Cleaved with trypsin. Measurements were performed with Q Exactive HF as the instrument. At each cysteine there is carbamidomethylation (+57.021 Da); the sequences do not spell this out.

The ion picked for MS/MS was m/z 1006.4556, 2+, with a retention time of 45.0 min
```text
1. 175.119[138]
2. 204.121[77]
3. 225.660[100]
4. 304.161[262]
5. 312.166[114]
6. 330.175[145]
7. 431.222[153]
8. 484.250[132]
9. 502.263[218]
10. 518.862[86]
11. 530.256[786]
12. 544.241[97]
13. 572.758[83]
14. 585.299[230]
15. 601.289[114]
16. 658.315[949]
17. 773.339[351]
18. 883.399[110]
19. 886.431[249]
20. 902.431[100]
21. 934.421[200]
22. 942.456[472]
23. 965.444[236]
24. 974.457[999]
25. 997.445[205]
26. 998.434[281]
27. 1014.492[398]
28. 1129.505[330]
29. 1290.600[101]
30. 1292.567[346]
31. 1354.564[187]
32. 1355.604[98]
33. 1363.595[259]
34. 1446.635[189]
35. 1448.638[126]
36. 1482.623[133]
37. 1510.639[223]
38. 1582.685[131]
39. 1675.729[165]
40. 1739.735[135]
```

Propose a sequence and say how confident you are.
SGKGTAM[+15.9949]AYDQIDGAPEER [99%]

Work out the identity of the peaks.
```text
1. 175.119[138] y1+
2. 204.121[77] ?
3. 225.660[100] ?
4. 304.161[262] y2+
5. 312.166[114] b4-H2O+
6. 330.175[145] b4+
7. 431.222[153] b5+
8. 484.250[132] b6-H2O+
9. 502.263[218] b6+
10. 518.862[86] ?
11. 530.256[786] y4+
12. 544.241[97] ?
13. 572.758[83] ?
14. 585.299[230] b7-CH4SO+
15. 601.289[114] y5+
16. 658.315[949] y6+
17. 773.339[351] y7+
18. 883.399[110] b9+
19. 886.431[249] y8+
20. 902.431[100] y17-CH4SO++
21. 934.421[200] y17++
22. 942.456[472] ?
23. 965.444[236] ?
24. 974.457[999] precursor-CH4SO++
25. 997.445[205] precursor-H2O++
26. 998.434[281] b10+
27. 1014.492[398] y9+
28. 1129.505[330] y10+
29. 1290.600[101] ?
30. 1292.567[346] y11+
31. 1354.564[187] b13+
32. 1355.604[98] ?
33. 1363.595[259] y12+
34. 1446.635[189] y13-CH4SO+
35. 1448.638[126] ?
36. 1482.623[133] b15+
37. 1510.639[223] y13+
38. 1582.685[131] ?
39. 1675.729[165] ?
40. 1739.735[135] y16+
```

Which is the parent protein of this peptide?
Elongation factor Tu (tuf, A0ABN3ZL50), residues 40 to 58.

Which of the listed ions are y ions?
y1, y2, y4, y5, y6, y7, y8, y9, y10, y11, y12, y13, y16 and y17.

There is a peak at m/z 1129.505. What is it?
At m/z 1129.505: y10+, corresponding to the last 10 residues (DQIDGAPEER), charge 1+.

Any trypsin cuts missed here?
Cleavage did not occur after K3; the total is 1.